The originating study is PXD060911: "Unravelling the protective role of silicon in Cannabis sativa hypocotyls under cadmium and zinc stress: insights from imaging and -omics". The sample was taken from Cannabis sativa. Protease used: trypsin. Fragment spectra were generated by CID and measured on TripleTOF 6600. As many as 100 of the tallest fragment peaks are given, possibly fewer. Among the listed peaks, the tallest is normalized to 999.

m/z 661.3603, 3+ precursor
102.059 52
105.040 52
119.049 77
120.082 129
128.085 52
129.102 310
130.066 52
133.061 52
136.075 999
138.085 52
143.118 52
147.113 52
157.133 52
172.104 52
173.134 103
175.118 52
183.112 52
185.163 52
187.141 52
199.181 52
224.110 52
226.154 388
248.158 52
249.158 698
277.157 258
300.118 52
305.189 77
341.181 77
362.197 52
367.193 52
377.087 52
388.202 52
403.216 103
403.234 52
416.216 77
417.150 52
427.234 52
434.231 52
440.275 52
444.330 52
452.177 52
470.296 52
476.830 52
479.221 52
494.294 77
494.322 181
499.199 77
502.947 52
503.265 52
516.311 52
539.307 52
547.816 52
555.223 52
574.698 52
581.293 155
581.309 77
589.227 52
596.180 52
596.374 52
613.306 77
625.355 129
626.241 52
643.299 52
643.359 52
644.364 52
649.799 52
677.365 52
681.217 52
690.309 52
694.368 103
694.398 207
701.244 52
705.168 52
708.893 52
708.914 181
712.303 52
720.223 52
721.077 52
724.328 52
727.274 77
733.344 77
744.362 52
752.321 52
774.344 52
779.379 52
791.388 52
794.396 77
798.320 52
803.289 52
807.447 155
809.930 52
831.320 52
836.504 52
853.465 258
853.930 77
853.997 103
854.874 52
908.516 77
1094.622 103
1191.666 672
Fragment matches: 147.11 (y1), 248.16 (y2), 434.23 (y4), 581.29 (y5), 694.37 (y6), 807.45 (y7), 908.52 (y8), 1094.62 (y10), 547.82 (y10²⁺), 1191.67 (y11), 708.91 (y13²⁺), 809.93 (y15²⁺), 853.47 (y16²⁺), 277.16 (b2), 791.39 (b7), 129.10 (y1-H2O), 416.22 (y4-H2O), 249.16 (a2), 226.15 (int PK), 300.12 (int SDP), 341.18 (int DPK), 120.08 (immonium F), 136.08 (immonium Y)
What it could be:
#1 YLSSDPKPSVTILFEGTK (prob. 0.99)
Mods: none | Formula: C91H144N20O29 | Theoretical neutral mass: 1981.0408 Da | Error: +9.2 ppm | Explained intensity: 51% | Bonds covered: 12 of 17 | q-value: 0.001 | Observed mass: 1981.059 Da | Residues whose order the peaks leave open: Y1-L2, S4-D5, P6-K7, S9-V10, E15-G16